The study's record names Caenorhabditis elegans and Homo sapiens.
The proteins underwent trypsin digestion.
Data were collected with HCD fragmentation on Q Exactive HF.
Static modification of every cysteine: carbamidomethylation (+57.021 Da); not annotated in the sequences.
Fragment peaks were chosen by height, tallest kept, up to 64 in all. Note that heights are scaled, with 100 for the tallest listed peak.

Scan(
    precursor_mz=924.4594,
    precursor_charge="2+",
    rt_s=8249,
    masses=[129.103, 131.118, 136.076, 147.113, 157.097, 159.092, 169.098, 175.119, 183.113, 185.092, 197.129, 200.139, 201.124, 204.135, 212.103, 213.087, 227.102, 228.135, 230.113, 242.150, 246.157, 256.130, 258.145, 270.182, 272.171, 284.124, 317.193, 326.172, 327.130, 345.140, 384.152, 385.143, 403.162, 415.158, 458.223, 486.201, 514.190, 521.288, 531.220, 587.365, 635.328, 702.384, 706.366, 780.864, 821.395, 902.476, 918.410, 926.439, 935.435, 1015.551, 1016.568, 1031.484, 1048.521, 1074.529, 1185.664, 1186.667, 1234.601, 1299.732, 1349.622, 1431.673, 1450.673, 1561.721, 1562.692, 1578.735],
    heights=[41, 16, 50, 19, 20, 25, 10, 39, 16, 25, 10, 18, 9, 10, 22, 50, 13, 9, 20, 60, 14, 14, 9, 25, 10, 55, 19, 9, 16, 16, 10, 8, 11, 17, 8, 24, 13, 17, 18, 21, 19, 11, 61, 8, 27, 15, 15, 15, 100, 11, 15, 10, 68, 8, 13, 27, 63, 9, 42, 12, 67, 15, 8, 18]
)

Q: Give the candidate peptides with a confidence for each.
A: GVIQTDWINDANGFAAR, probability 99%

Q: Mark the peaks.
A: 935.44 is y9; 1048.52 is y10; 1450.67 is y13; 1234.60 is y11; 706.37 is y7; 242.15 is IQ internal; 1349.62 is y12; 129.10 is a2; 175.12 is y1; 821.40 is y8; 270.18 is b3; 159.09 is immonium W; 212.10 is QT-H2O internal; 230.11 is QT internal; 157.10 is b2; 317.19 is y3; 635.33 is y6; 1578.74 is y14; 200.14 is IN-CO internal; 531.22 is QTDW internal; 521.29 is y5; 415.16 is NDAN internal; 345.14 is QTD internal; 327.13 is QTD-H2O internal; 1561.72 is y14-NH3; 918.41 is y9-NH3; 246.16 is y2; 403.16 is TDW internal; 1031.48 is y10-NH3; 228.14 is IN internal; 780.86 is y14-H2O++; 458.22 is IQTD internal

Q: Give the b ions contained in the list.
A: b2 and b3.

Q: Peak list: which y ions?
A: y1, y2, y3, y5, y6, y7, y8, y9, y10, y11, y12, y13 and y14.

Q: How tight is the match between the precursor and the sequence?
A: Theory gives m/z 924.4554; the error is then +4.3 ppm.